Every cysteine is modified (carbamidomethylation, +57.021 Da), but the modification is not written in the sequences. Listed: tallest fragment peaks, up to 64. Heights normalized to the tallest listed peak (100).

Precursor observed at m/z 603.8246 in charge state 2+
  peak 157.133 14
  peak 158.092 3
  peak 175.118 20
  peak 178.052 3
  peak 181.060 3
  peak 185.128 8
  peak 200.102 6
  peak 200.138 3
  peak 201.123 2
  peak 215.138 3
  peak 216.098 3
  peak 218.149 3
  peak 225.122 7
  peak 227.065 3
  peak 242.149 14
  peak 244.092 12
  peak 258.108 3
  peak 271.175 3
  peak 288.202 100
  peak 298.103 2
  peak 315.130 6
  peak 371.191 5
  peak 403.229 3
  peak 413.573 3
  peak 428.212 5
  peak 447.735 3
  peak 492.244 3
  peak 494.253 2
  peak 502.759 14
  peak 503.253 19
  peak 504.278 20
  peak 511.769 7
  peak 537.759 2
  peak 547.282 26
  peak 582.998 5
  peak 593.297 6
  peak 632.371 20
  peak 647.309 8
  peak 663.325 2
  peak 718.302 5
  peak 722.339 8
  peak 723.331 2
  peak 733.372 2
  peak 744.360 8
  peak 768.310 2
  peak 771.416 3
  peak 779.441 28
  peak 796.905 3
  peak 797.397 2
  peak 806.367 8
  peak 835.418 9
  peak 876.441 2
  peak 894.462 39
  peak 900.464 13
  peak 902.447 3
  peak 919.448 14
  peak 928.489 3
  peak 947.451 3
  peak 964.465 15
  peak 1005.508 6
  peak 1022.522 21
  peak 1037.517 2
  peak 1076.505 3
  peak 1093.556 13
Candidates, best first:
1. LENAFSEKIR (confidence 0.35)
2. LSRAVTCMLR (confidence 0.15)
3. something else (confidence 0.50)
The evidence is split between these peptides.
Labelled peaks for the first candidate:
y1 +R	175.118
y2 +I	288.202
y5 +SEK	632.371
y6 +F	779.441
y9 +ENA	1093.556
y9++	547.282
b4	428.212
b8	919.448
y1-NH3	158.092
y2-NH3	271.175
b2-H2O	225.122
a2	215.138
int(EN-CO)	216.098
int(EN)	244.092
int(ENA)	315.130
int(FSEK)	492.244

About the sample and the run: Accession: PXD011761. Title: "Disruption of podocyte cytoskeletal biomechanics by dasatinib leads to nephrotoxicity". The sample was sourced from Mus musculus. The proteins had been digested by trypsin. The mass spectrometer was Q Exactive.